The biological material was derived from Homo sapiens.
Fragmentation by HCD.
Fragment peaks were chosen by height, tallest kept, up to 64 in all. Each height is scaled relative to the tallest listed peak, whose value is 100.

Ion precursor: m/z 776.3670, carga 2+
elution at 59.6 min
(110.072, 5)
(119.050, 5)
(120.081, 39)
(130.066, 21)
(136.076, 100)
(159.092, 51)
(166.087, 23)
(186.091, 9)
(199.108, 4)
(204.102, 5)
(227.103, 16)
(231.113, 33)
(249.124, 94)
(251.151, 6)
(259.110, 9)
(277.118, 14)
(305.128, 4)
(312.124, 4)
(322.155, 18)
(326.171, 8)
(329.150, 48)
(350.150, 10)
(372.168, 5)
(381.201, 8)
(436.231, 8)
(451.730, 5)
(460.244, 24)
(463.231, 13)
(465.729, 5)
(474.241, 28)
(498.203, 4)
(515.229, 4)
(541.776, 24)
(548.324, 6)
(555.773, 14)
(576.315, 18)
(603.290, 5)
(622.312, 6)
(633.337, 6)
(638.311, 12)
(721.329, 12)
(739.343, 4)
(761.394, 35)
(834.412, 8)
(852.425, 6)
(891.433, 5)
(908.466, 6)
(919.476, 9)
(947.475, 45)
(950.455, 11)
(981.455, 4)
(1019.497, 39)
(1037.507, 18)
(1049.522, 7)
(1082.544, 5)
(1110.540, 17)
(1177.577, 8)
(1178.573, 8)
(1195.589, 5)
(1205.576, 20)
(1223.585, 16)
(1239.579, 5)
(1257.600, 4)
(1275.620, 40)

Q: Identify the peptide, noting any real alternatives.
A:
1) EFPEVHLGQWYF | 99%

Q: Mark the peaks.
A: imm(H) = 110.07; imm(F) = 120.08; imm(Y) = 136.08; imm(W) = 159.09; y1 = 166.09; internal PE-28 = 199.11; internal PE = 227.10; a2 = 249.12; internal HL = 251.15; b2-18 = 259.11; b2 = 277.12; internal WY-28 = 322.16; internal PEV = 326.17; y2 = 329.15; internal WY = 350.15; internal GQW = 372.17; internal HLGQ = 436.23; internal PEVH = 463.23; y3 = 515.23; internal PEVHL = 576.32; b10-18^2 = 603.29; internal PEVHLG = 633.34; y10^2 = 638.31; b6-18 = 721.33; b6 = 739.34; b7-18 = 834.41; b7 = 852.43; b8-18 = 891.43; y7 = 950.46; b9-18 = 1019.50; b9 = 1037.51; y8 = 1049.52; y9 = 1178.57; a10 = 1195.59; b10-18 = 1205.58; b10 = 1223.59; y10-18 = 1257.60; y10 = 1275.62